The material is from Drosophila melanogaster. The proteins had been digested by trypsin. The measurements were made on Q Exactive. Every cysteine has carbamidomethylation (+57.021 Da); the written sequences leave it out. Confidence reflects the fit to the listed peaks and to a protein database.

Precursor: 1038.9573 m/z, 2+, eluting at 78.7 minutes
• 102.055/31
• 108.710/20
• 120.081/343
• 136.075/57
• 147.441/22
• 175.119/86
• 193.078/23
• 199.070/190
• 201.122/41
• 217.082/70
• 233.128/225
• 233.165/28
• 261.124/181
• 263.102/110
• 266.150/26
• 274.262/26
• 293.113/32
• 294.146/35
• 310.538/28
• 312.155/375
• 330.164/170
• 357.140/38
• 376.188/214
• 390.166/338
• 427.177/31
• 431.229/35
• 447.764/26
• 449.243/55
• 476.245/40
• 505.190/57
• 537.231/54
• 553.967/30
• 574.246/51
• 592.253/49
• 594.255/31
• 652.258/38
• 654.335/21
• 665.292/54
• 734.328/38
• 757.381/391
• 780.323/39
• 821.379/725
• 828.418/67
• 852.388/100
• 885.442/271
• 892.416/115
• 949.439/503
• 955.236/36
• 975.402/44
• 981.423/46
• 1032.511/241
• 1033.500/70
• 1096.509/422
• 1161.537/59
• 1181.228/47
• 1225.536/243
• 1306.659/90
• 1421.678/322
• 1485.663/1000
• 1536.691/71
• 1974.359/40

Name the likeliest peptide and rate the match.
* ESLFDPYEFGAPTM(ox)ATER - 95%
* ESLFDPYEFGAP(ox)TMATER - 5%

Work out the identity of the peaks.
1485.663 is y13, 821.379 is y7, 949.439 is y9, 1096.509 is y10, 757.381 is y7-64, 312.155 is b3-18, 120.081 is imm. F, 390.166 is internal-PYE, 885.442 is y9-64, 1225.536 is y11, 1032.511 is y10-64, 233.128 is internal-PY-28, 376.188 is internal-LFD, 199.070 is b2-18, 261.124 is internal-PY, 330.164 is b3, 892.416 is y8, 263.102 is internal-FD, 852.388 is b7, 175.119 is y1, 1536.691 is y14-64, 217.082 is b2, 828.418 is y8-64, 136.075 is imm. Y, 505.190 is internal-DPYE, 665.292 is internal-PYEFGA, 537.231 is internal-PYEF, 574.246 is b5-18, 592.253 is b5, 981.423 is b8, 201.122 is internal-SL, 476.245 is y4, 734.328 is y13-18^2, 293.113 is internal-YE, 102.055 is a1, 594.255 is internal-PYEFG

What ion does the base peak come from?
m/z 1485.663: y13, the last 13 residues (PYEFGAPTMATER), charge 1+.

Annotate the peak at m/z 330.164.
The ion observed at m/z 330.164 is b3. It represents the first 3 residues (ESL), charge 1+.

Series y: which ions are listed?
y1, y4, y7, y8, y9, y10, y11 and y13.